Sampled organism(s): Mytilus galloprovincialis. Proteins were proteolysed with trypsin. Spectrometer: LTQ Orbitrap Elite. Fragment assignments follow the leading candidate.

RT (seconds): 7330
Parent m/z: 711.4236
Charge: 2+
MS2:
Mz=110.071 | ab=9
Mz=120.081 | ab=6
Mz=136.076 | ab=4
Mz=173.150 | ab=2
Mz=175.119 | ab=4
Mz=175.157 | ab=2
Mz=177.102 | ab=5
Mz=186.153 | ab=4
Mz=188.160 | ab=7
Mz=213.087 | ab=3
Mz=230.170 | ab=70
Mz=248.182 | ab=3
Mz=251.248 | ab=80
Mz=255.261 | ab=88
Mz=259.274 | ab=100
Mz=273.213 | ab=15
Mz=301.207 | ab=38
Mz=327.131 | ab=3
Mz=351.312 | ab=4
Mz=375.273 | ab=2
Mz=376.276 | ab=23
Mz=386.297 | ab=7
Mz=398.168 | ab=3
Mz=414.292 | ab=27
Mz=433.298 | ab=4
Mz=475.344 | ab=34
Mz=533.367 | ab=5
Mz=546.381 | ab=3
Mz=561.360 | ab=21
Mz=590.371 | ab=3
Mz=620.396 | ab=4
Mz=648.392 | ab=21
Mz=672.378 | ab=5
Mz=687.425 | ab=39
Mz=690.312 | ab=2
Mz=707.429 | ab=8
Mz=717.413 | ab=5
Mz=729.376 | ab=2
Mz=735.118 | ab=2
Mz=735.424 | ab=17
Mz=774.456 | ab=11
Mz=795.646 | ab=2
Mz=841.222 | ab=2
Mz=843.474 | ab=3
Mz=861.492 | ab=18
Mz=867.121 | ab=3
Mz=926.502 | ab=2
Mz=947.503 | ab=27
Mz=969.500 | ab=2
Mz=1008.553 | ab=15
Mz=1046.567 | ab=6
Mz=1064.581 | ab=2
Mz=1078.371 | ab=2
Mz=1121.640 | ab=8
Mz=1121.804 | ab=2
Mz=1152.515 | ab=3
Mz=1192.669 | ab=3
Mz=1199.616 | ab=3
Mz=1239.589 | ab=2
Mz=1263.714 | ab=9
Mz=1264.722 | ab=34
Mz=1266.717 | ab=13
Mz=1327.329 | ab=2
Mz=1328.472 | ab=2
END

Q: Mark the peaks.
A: 376.276: y1 +K(tmt); 475.344: y2 +V; 590.371: y3 +D; 687.425: y4 +P; 774.456: y5 +S; 861.492: y6 +S; 1008.553: y7 +F; 1121.640: y8 +L; 301.207: b1 +(tmt)-A; 414.292: b2 +L; 561.360: b3 +F; 648.392: b4 +S; 735.424: b5 +S; 947.503: b7 +PD; 1046.567: b8 +V; 843.474: y6-H2O; 717.413: b5-H2O; 273.213: a1; 386.297: a2; 533.367: a3; 620.396: a4; 707.429: a5; 213.087: int PD; 120.081: F immonium; 230.170: intact tag

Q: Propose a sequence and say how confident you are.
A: (tmt)-ALFSSPDVK(tmt) - 99%

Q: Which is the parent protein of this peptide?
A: DRBM domain-containing protein (MGAL_10B036641, A0A8B6D977), residues 600 to 608.

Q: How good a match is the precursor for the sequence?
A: Calculation gives m/z 711.4239, hence an error of -0.4 ppm.